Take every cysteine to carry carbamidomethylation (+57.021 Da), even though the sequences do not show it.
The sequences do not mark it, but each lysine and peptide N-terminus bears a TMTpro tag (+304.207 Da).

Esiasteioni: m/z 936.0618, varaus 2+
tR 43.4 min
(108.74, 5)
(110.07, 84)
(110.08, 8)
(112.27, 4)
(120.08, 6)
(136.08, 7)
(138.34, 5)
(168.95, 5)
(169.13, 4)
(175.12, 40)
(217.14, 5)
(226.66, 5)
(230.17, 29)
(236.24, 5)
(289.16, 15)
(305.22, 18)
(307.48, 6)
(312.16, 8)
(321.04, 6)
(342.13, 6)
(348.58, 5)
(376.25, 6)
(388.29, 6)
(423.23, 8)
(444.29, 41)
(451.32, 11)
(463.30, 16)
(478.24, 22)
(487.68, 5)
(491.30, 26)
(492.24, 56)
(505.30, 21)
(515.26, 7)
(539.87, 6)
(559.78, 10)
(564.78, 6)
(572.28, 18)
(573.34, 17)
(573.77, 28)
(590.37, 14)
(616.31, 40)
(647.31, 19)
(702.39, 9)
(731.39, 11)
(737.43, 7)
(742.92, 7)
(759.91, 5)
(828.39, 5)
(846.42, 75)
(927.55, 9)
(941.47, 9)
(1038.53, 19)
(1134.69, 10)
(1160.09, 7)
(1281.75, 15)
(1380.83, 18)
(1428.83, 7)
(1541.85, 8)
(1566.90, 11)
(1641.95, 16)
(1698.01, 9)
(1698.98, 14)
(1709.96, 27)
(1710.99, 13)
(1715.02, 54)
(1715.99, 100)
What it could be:
  WVFKEEGVLR: 99%
PTMs: only the fixed ones; Chemical formula: C76[13C]14H141N17[15N]4O21; Calculated monoisotopic mass: 1870.0962 Da; Precursor mass error: +6.9 ppm; Share of listed intensity explained: 23%; Backbone bonds with an ion: 8 of 9; Protein: Dolichyl-diphosphooligosaccharide--protein glycosyltransferase 48 kDa subunit (Ddost, O54734); Residues: 283-292; Measured neutral mass: 1870.109 Da; Order not fixed by the main ion series: V8-L9
Annotation: 175.12 y1, 444.29 y4, 573.34 y5, 702.39 y6, 1134.69 y7, 1281.75 y8, 1380.83 y9, 491.30 b1, 590.37 b2, 737.43 b3, 742.92 b7 2+, 1566.90 b8-NH3, 463.30 a1, 927.55 prec-NH3 2+, 120.08 F immonium, 305.22 intact tag

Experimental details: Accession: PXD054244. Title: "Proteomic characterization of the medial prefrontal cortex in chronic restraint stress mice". Organism: Mus musculus. Sample conditions: material: medial prefrontal cortex. Proteins were digested with trypsin. Which instrument? Orbitrap Fusion Lumos.